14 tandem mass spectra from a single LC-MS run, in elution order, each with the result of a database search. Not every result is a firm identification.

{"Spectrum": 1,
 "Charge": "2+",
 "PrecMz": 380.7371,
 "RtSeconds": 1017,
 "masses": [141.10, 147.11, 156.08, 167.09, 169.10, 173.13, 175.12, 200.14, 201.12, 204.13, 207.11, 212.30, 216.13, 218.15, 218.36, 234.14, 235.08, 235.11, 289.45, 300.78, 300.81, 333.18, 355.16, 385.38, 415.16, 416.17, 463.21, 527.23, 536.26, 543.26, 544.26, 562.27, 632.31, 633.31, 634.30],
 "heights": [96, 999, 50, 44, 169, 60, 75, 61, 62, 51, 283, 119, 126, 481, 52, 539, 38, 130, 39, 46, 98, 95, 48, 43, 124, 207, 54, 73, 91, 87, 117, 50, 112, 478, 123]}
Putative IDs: none found

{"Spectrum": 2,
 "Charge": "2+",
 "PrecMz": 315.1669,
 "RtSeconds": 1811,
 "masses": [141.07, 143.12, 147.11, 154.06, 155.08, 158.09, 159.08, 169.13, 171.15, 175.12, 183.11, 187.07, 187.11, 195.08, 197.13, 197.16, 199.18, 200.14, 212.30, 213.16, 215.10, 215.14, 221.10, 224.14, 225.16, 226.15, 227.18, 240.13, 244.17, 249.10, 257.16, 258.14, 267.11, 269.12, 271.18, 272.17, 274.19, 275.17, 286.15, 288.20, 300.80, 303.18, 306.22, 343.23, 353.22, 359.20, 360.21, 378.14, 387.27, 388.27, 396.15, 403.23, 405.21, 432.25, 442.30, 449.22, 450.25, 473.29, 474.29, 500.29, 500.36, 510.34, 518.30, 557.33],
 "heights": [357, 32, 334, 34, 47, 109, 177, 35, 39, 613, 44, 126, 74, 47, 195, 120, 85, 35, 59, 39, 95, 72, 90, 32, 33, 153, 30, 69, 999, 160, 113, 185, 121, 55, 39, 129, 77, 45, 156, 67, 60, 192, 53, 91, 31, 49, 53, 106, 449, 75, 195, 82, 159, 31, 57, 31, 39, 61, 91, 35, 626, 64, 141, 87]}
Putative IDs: none found

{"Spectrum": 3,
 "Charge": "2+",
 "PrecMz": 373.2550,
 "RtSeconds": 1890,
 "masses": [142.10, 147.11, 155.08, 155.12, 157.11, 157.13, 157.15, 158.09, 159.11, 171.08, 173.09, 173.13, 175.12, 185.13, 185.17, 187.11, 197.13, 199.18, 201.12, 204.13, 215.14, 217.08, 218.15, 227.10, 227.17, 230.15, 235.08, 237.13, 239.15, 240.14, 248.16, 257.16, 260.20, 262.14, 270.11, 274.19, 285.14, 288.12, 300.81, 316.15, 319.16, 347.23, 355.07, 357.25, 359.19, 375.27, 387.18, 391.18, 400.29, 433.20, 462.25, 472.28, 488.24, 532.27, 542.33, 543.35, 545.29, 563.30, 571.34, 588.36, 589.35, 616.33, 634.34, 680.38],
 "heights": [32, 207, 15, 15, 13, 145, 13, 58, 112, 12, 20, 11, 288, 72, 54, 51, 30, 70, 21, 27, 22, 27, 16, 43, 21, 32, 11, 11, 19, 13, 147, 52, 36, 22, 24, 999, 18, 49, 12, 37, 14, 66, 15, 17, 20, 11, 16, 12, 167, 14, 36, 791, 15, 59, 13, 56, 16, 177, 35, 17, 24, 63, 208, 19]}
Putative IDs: unassigned

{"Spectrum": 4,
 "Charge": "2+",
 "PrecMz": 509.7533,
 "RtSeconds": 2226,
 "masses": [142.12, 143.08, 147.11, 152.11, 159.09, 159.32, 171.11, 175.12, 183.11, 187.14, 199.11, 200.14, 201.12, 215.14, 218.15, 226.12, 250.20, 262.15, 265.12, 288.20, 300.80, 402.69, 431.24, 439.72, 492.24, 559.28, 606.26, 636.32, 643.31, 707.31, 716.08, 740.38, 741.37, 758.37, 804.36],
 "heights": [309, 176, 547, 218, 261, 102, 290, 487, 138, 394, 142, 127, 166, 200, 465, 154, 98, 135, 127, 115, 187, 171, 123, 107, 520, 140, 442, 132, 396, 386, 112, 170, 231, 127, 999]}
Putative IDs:
- LTPTNGEMR (75%)
What each peak is: 175.12: y1, 187.14: a2, 215.14: b2, 402.69: y7^2, 606.26: y5, 707.31: y6, 804.36: y7

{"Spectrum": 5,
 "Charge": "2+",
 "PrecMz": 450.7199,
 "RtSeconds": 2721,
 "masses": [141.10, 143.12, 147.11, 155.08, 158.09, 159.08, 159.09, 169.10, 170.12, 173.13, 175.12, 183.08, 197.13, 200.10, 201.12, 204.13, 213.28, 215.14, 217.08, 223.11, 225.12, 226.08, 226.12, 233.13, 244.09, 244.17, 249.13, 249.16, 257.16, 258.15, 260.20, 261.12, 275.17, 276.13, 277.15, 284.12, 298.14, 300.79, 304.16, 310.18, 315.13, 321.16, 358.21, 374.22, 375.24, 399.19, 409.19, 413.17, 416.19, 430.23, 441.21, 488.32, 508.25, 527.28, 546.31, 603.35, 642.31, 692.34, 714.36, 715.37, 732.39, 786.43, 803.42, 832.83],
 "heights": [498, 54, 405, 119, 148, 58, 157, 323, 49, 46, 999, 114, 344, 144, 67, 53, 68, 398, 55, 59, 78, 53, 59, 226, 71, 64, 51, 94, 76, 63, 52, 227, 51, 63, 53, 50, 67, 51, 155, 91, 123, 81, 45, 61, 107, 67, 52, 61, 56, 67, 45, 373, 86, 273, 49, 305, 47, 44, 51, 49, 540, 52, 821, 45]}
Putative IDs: no peptide assigned

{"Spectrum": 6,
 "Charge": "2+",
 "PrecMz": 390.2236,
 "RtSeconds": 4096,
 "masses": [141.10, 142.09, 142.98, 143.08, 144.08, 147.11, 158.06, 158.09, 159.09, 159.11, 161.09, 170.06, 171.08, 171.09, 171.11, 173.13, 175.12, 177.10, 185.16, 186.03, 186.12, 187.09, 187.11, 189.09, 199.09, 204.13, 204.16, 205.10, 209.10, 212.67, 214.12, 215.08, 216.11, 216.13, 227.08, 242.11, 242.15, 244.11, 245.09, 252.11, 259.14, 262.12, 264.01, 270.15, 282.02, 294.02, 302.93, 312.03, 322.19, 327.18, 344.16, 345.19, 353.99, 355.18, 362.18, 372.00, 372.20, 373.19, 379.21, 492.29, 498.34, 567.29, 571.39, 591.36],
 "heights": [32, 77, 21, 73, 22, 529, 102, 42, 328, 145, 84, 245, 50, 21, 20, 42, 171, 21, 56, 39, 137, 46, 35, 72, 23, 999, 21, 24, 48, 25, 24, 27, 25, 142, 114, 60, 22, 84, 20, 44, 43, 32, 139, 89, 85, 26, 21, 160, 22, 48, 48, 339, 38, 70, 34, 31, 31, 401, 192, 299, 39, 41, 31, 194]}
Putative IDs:
- STVLGFR (90%)
Bonds covered: 5 of 6
What each peak is: 158.09: y1-17, 161.09: a2, 171.08: b2-18, 175.12: y1, 189.09: b2, 270.15: b3-18, 322.19: y2, 362.18: y3-17, 379.21: y3, 492.29: y4, 591.36: y5

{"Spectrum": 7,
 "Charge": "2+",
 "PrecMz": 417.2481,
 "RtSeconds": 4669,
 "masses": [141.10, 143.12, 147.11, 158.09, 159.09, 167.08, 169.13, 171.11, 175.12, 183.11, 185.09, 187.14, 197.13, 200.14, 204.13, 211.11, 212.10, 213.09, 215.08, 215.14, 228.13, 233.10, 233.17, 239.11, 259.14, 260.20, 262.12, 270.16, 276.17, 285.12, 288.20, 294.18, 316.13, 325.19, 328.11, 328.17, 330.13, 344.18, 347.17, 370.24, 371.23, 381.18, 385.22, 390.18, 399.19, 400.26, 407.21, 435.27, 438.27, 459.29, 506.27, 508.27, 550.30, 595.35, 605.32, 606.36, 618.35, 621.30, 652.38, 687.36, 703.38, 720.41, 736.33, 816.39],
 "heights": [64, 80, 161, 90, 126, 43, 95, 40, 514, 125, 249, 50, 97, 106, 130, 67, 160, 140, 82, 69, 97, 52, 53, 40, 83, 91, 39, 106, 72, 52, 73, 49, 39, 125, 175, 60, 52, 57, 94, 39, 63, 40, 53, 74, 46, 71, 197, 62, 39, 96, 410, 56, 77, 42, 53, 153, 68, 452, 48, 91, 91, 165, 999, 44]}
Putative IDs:
- LNFAQLK (85%)
Bonds covered: 5 of 6
What each peak is: 147.11: y1, 200.14: a2, 211.11: b2-17, 228.13: b2, 260.20: y2, 370.24: y3-18, 371.23: y3-17, 459.29: y4, 606.36: y5, 703.38: y6-17, 720.41: y6
Apparently also in the isolation window: IFSSEHDIFR/3 at m/z 417.54, with 175.12: y1, 435.27: y3, 550.30: y4, 687.36: y5, 816.39: y6

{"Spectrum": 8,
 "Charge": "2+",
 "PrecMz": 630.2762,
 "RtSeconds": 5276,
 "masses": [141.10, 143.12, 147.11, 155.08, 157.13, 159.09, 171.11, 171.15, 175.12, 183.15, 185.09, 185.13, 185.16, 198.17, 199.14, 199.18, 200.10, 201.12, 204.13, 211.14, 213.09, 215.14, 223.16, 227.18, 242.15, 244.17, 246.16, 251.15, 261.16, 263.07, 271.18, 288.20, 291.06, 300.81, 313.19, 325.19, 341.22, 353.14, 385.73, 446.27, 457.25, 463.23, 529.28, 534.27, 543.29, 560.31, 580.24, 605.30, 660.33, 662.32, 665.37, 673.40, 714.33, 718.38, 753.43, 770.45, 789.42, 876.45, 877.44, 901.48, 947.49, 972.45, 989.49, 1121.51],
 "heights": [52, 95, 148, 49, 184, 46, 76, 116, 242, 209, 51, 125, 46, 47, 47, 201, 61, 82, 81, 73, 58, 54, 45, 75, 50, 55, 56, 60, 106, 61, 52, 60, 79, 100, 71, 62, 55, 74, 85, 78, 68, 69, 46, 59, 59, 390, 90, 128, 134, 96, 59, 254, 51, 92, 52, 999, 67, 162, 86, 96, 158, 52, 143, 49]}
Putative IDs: unassigned

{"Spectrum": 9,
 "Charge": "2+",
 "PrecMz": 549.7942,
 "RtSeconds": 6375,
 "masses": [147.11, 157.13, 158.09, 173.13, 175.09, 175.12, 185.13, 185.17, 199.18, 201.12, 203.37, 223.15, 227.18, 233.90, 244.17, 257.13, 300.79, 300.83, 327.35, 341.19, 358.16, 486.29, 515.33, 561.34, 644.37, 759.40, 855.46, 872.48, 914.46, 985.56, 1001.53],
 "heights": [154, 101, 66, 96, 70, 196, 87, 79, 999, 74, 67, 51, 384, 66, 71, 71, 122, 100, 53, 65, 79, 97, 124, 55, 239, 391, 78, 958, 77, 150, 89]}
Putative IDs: no peptide assigned
Some peaks fit a peptide that may have been co-isolated: IILDELVQR/2 at m/z 549.83, with 175.12: y1, 227.18: b2, 515.33: y4, 644.37: y5, 759.40: y6, 872.48: y7, 985.56: y8

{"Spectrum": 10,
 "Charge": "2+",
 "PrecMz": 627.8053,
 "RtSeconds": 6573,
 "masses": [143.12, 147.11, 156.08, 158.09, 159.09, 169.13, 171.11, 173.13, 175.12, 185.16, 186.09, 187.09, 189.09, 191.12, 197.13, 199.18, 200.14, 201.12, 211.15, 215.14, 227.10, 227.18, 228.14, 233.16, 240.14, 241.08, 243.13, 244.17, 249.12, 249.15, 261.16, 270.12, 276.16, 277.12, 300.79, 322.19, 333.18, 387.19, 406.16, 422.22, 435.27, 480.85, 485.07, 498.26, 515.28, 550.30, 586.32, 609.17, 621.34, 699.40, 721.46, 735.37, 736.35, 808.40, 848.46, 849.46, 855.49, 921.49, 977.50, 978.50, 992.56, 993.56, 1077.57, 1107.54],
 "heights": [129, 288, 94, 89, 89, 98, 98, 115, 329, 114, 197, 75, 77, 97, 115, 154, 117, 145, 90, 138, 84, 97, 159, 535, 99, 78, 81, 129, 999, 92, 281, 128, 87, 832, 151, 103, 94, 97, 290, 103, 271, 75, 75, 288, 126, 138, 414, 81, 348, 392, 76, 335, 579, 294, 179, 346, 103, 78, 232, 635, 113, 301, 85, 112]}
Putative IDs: none found
Some peaks fit a peptide that may have been co-isolated: FEELNADLFR/2 at m/z 627.31, with 175.12: y1, 277.12: b2, 322.19: y2, 406.16: b3, 435.27: y3, 550.30: y4, 621.34: y5, 848.46: y7, 977.50: y8

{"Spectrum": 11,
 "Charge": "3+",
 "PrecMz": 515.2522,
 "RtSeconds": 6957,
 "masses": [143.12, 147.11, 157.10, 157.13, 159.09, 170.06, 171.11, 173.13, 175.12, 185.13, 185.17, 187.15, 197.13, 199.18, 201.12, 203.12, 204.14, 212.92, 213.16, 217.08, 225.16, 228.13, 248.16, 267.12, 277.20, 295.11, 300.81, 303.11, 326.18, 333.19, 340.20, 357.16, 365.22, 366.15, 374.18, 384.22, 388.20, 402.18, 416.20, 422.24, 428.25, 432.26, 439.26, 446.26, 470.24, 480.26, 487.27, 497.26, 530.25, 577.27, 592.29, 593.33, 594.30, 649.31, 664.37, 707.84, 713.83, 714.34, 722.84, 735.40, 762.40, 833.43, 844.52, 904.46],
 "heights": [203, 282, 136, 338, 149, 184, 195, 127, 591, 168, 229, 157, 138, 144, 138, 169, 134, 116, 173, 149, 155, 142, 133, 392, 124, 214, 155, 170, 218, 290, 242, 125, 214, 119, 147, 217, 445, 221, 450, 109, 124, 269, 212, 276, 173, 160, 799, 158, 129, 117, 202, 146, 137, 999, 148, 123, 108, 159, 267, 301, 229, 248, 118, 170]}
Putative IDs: not identified

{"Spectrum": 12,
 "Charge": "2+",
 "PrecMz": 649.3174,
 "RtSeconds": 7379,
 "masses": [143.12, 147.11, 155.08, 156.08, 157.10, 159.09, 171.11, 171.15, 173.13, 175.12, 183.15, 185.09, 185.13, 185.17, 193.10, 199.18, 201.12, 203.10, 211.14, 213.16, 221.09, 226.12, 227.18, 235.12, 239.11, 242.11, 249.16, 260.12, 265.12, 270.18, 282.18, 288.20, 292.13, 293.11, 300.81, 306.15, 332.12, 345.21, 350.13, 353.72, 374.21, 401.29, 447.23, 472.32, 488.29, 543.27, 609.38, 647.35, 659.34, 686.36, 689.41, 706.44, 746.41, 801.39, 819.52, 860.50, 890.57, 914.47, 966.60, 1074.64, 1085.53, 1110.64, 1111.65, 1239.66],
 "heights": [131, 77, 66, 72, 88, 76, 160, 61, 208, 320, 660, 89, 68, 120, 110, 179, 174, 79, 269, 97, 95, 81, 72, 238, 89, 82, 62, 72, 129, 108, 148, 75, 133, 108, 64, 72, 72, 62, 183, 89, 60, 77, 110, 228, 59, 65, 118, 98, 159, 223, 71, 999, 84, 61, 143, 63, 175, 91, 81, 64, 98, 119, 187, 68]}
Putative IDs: unknown

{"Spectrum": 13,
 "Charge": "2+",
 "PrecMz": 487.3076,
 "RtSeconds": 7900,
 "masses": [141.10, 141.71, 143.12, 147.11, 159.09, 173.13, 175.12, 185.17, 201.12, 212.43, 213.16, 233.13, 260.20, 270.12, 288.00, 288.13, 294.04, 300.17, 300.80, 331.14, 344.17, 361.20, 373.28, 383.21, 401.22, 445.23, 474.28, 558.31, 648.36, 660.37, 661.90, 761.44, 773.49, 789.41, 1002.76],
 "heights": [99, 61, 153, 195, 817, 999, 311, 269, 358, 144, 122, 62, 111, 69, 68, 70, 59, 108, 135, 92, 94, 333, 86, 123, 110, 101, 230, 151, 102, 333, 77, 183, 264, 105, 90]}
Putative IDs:
- SLIWTLLK (55%)
What each peak is: 147.11: y1, 159.09: imm(W), 173.13: a2, 201.12: b2, 260.20: y2, 270.12: WT-18 internal, 288.13: WT internal, 300.17: IW internal, 373.28: y3, 383.21: IWT-18 internal, 401.22: IWT internal, 773.49: y6

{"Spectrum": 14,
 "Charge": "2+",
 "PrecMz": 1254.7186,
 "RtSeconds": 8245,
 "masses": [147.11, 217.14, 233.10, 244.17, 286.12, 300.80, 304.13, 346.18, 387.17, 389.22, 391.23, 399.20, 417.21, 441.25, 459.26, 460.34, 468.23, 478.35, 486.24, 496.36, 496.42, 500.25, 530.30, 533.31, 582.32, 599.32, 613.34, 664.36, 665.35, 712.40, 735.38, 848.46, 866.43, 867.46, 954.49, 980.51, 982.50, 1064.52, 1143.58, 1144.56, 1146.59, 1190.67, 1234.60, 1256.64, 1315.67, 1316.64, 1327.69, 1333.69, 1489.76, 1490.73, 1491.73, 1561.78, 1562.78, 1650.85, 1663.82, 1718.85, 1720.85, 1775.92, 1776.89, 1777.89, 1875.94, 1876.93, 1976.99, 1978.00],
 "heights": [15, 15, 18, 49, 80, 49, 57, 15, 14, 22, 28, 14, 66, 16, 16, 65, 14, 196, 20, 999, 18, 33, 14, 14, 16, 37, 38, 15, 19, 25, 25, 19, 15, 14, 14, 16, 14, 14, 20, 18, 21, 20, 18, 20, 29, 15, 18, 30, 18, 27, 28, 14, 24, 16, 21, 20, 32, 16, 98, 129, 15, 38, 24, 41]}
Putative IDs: unknown

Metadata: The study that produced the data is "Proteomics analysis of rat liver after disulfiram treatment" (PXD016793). The sample was sourced from Rattus norvegicus. The study asks how long-term dietary disulfiram changes the liver proteome in relation to its anti-obesity effects. Male Sprague-Dawley rats were fed standard diet alone or supplemented with a low or high dose of disulfiram for 12 weeks (8 per group). Livers were analysed by label-free proteomics. Recorded for this sample: strain: Sprague-Dawley; material: liver; treatment: disulfiram; dose: 100 mg/kg body weight; medium: standard diet; time: 12 weeks. Proteins were proteolysed with trypsin. Peptides were fragmented with HCD and the spectra were recorded on Q Exactive.